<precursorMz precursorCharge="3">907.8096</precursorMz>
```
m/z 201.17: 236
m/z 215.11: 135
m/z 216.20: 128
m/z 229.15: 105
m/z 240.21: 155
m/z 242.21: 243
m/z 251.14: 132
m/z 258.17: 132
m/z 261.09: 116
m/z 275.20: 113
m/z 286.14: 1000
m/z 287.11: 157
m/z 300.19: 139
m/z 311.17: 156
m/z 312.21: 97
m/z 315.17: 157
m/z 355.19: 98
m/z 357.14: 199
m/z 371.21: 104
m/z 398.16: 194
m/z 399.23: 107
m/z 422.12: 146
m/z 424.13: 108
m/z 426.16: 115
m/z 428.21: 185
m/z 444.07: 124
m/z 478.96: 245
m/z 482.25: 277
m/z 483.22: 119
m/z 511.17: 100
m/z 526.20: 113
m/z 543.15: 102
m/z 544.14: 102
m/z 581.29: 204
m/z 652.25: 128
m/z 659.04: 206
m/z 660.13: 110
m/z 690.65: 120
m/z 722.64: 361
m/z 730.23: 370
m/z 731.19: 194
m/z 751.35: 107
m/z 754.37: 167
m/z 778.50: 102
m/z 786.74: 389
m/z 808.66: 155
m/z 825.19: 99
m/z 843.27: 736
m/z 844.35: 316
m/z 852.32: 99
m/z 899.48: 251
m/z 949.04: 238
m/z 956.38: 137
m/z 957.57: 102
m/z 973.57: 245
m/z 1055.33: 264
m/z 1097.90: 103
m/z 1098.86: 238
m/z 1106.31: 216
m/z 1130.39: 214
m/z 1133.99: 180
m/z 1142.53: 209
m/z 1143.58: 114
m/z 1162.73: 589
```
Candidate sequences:
* AVDLGASYFILKPFDM(+15.99)ENLVGHIR - 99%
Theoretical neutral mass: 2720.3996 Da | Cleavages seen: 8 of 23 | Taxon: Bacillus subtilis | Measured neutral mass: 2720.407 Da | Order not shown by the fragments: A1-D3, L4-A6, S7-F9, P13-L19, G21-R24
Ions assigned:
258.17 a3
286.14 b3
482.25 y4
483.22 y4 iso1
581.29 y5
722.64 y12(2+)
786.74 y13(2+)
843.27 y14(2+)
899.48 y15(2+)
1097.90 y18(2+)

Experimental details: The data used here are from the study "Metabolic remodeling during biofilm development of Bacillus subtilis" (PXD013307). The analysed material came from Bacillus subtilis subsp. subtilis NCIB 3610 = ATCC 6051 = DSM 10. Sample details: strain: NCIB 3610; material: pellicle biofilm cells; time: 28 h. The protein sample was treated with trypsin for digestion. Tandem mass spectra were obtained by HCD. Expect fragment mass errors of up to 0.5 m/z.